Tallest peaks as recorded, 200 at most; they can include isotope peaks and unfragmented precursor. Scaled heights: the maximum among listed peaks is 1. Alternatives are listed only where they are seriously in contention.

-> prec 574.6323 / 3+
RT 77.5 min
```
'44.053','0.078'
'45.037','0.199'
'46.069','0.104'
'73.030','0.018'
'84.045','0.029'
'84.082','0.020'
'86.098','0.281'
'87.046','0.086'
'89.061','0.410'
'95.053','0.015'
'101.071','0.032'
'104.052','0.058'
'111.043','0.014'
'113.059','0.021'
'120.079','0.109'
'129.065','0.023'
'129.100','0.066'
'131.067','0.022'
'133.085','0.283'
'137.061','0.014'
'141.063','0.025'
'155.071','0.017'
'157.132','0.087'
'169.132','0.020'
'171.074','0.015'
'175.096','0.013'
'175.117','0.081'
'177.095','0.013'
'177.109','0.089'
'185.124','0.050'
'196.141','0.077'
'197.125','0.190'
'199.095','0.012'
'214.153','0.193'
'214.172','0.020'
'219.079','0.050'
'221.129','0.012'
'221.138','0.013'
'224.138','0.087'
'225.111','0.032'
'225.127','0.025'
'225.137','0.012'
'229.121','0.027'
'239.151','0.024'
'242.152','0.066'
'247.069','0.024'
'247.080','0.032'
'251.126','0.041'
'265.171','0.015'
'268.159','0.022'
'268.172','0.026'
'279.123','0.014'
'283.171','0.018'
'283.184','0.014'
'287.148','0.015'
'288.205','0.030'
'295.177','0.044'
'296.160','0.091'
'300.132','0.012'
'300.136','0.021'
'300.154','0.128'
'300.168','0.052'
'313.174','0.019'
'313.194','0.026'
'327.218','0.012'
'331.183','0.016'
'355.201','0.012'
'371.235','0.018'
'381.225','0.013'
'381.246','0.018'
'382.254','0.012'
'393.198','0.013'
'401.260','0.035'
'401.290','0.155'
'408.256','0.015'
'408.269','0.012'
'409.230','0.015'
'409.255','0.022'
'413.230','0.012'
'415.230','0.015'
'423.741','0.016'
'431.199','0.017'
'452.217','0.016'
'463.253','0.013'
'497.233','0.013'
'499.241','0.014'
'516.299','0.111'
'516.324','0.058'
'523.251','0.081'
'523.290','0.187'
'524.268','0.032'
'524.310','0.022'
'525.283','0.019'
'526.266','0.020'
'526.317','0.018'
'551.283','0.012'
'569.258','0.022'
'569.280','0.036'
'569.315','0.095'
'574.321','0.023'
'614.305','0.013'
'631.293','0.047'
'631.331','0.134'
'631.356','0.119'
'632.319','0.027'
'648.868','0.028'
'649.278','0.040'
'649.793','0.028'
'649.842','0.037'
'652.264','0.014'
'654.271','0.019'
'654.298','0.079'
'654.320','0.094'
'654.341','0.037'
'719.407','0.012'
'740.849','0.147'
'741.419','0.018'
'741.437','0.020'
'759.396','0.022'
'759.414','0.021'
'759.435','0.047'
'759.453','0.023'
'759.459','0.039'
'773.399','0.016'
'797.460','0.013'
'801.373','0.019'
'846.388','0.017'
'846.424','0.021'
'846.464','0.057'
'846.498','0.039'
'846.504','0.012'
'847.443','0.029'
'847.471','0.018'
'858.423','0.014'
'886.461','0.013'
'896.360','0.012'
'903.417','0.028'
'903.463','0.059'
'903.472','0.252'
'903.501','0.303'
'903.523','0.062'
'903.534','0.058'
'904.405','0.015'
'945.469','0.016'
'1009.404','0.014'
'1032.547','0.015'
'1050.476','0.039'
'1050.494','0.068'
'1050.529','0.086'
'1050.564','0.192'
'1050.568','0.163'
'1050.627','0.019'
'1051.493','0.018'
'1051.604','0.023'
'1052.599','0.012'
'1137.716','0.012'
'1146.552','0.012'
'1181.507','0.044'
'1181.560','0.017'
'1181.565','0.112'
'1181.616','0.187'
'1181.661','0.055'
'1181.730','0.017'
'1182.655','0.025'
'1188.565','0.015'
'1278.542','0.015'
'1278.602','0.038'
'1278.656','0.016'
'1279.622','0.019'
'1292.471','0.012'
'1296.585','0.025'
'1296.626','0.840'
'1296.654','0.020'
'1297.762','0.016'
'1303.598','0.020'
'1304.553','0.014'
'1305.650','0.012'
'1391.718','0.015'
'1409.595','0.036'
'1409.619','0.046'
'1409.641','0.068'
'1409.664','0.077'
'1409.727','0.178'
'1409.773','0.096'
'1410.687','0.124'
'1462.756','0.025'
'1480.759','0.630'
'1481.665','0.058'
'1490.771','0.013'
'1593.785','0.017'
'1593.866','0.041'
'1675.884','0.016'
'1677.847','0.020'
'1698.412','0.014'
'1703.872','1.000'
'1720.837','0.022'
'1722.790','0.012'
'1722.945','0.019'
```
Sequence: QLALDMFGSKDDIIR, firm, 99%
Modified residues: none
Elemental formula: C75H124N20O24S
Protein match: ATPase AAA-2 domain protein (Lreu_0045, A5VHJ7)
Protein's organism: Limosilactobacillus reuteri
Peak annotations:
m/z 84.045: Imm-Q-NH3
m/z 84.082: Imm-K-NH3
m/z 86.098: Imm-L/I
m/z 101.071: a1+
m/z 104.052: Imm-M
m/z 120.079: Imm-F
m/z 175.117: y1+
m/z 214.153: a2+
m/z 219.079: int. DM-CO
m/z 224.138: b2-H2O+
m/z 225.127: b2-NH3+
m/z 229.121: int. LD
m/z 242.152: b2+
m/z 247.080: int. DM
m/z 251.126: int. MF-CO
m/z 279.123: int. MF
m/z 288.205: y2+
m/z 295.177: b3-H2O+
m/z 296.160: b3-NH3+
m/z 300.154: int. ALD
m/z 313.194: b3+
m/z 401.290: y3+
m/z 408.269: b4-H2O+
m/z 409.255: b4-NH3+
m/z 415.230: y7-NH3++
m/z 423.741: y7++
m/z 431.199: int. ALDM
m/z 516.324: y4+
m/z 523.290: b5-H2O+
m/z 524.268: b5-NH3+
m/z 614.305: y5-NH3+
m/z 631.331: y5+
m/z 654.320: b6-H2O+
m/z 740.849: y13++
m/z 741.437: y6-H2O+
m/z 759.435: y6+
m/z 801.373: b7-H2O+
m/z 846.464: y7+
m/z 858.423: b8-H2O+
m/z 886.461: y8-NH3+
m/z 903.501: y8+
m/z 945.469: b9-H2O+
m/z 1032.547: y9-H2O+
m/z 1050.564: y9+
m/z 1181.616: y10+
m/z 1188.565: b11-H2O+
m/z 1278.602: y11-H2O+
m/z 1279.622: y11-NH3+
m/z 1296.626: y11+
m/z 1303.598: b12-H2O+
m/z 1304.553: b12-NH3+
m/z 1391.718: y12-H2O+
m/z 1409.727: y12+
m/z 1462.756: y13-H2O+
m/z 1480.759: y13+
m/z 1593.866: y14+

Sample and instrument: Recorded for this sample: organism: Lactobacillus reuteri; strain: ATCC 23272; material: cell pellet; time: 60 h growth; medium: MRS broth, anaerobic. Digestion protease: trypsin. Source instrument: TripleTOF 5600.